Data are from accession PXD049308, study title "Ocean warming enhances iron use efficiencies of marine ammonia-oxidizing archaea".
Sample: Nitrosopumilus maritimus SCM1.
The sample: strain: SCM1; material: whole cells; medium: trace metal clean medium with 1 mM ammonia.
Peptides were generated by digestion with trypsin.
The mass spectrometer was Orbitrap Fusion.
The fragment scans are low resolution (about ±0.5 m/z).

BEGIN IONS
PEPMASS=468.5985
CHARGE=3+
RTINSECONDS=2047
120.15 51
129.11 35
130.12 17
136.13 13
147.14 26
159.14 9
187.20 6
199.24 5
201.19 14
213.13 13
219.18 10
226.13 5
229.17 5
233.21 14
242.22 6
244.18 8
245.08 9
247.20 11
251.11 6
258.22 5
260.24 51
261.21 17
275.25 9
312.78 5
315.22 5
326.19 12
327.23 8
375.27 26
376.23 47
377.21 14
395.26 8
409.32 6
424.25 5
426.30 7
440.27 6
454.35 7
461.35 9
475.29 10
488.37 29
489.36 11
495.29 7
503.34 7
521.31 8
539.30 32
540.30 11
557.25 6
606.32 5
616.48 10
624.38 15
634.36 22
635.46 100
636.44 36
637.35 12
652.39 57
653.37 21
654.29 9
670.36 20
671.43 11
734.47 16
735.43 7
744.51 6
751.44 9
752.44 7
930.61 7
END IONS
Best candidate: ESKPDIVFLDIK
Conf.: 99%
Could also be: n/a
PTMs: none | Bonds covered: 7 of 11 | Neutral mass: 1402.774 Da | Residues the ladder does not order: E1-D5
Ion assignments: 120.15 = imm F, 129.11 = y1-H2O, 147.14 = y1, 242.22 = y2-H2O, 260.24 = y2, 375.27 = y3, 376.23 = b7-H2O++, 488.37 = y4, 489.36 = y4 isotope, 521.31 = y9-H2O++, 539.30 = b5-H2O, 557.25 = b5, 635.46 = y5, 636.44 = y5 isotope, 652.39 = b6-H2O, 653.37 = b6-H2O isotope, 670.36 = b6, 671.43 = b6 isotope, 734.47 = y6, 735.43 = y6 isotope, 751.44 = b7-H2O